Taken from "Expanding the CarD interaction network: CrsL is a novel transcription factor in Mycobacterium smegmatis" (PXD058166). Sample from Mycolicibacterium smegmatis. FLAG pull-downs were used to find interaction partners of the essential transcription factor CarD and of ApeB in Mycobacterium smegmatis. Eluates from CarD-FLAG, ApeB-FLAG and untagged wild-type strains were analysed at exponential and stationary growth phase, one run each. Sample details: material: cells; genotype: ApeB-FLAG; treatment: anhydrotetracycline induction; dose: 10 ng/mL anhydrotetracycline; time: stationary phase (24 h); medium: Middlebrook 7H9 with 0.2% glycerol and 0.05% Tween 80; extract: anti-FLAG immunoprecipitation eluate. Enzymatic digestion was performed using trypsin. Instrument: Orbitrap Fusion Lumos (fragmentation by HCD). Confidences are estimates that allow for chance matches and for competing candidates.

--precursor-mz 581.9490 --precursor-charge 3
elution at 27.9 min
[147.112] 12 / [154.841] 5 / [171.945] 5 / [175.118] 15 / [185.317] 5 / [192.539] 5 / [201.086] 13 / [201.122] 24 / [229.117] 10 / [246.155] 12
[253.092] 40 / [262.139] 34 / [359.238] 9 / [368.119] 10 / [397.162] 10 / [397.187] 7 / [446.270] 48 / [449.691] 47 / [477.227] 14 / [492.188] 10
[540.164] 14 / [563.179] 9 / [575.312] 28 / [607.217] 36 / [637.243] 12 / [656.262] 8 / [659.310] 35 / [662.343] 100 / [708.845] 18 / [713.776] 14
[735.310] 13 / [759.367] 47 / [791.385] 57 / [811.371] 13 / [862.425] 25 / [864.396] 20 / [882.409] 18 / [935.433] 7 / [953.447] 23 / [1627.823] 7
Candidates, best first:
  QMHVIDSAAESESLAR, 99%
Mods: none; Theoretical neutral mass: 1742.8257 Da; Precursor error: -0.3 ppm; Cleavages seen: 10 of 15; Peptide ends: one end was not made by the enzyme; Residues the ladder does not order: Q1-H3, V4-S7
Peaks accounted for: 175.118 = y1, 246.155 = y2, 359.238 = y3, 446.270 = y4, 575.312 = y5, 662.343 = y6, 791.385 = y7, 862.425 = y8, 397.162 = b3, 811.371 = b7, 882.409 = b8, 953.447 = b9, 477.227 = b9^2+, 397.187 = b7-H2O^2+, 864.396 = b8-H2O, 935.433 = b9-H2O, 201.086 = internal-AE, 201.122 = internal-SL, 229.117 = internal-ID